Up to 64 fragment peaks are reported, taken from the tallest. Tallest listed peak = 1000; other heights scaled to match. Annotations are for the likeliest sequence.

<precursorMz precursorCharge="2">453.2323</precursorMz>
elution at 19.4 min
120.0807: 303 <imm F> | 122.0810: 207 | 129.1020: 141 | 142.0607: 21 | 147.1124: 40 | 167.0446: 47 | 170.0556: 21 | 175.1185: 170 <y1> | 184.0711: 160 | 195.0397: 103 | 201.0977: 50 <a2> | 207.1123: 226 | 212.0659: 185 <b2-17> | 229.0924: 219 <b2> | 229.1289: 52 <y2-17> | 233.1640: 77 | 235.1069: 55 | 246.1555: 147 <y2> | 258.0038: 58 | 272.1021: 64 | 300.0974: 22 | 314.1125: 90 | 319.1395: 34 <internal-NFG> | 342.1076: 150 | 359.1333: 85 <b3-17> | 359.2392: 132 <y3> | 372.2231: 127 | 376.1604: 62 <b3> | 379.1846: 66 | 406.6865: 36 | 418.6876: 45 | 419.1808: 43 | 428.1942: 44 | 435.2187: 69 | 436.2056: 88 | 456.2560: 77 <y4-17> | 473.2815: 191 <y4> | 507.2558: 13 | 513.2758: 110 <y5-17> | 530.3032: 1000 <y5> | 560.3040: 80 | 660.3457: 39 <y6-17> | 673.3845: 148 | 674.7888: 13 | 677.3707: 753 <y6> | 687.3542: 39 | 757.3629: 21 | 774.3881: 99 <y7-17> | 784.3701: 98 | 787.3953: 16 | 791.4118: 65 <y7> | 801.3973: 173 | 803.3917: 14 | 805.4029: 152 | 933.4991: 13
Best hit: NNFGNLAR [99%]
Modifications: none | Calculated monoisotopic mass: 904.4515 Da | Precursor mass error: -1.6 ppm | Share of listed intensity explained: 58% | Cleavages seen: 7 of 7 | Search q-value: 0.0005 | Taxon: Spironucleus salmonicida | Precursor neutral mass: 904.450 Da | Order not shown by the fragments: none

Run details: The sample was taken from Spironucleus salmonicida. Experimental condition: extract: native anti-HA co-immunoprecipitation eluate. Cleaved with trypsin. The spectra were recorded on Orbitrap Fusion Lumos.